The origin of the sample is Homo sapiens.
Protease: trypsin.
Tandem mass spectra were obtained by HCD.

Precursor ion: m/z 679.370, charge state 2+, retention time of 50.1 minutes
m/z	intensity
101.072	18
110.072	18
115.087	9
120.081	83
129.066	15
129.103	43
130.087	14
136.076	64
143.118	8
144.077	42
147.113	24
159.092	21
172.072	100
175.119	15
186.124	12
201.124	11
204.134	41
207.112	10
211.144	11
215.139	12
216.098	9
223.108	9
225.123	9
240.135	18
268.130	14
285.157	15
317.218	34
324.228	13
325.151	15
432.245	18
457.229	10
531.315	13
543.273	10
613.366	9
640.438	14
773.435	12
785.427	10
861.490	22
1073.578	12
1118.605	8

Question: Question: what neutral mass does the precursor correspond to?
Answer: The neutral mass is 1356.725 Da, from (m/z − 1.00728) × 2.

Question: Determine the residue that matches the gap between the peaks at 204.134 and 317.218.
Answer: A difference of 113.084 is observed; it matches leucine or isoleucine (L/I), residue mass 113.084.

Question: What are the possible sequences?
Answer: [+43.0058]-QLGGSVELVDIGK - 99%

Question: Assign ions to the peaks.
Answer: 101.072 (imm Q); 129.103 (y1-H2O); 130.087 (y1-NH3); 144.077 (a1); 147.113 (y1); 172.072 (b1); 186.124 (y2-H2O); 204.134 (y2); 268.130 (b2-NH3); 285.157 (b2); 317.218 (y3); 325.151 (b3-NH3); 432.245 (y4); 457.229 (int ELVD); 531.315 (y5); 773.435 (y7); 1073.578 (y11)

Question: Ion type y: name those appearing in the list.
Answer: y1, y2, y3, y4, y5, y7 and y11.

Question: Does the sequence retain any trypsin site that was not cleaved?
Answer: Missed cleavages: none.

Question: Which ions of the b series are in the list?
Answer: b1 and b2.

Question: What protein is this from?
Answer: Cytosolic non-specific dipeptidase (CNDP2, Q96KP4), residues 54 to 66.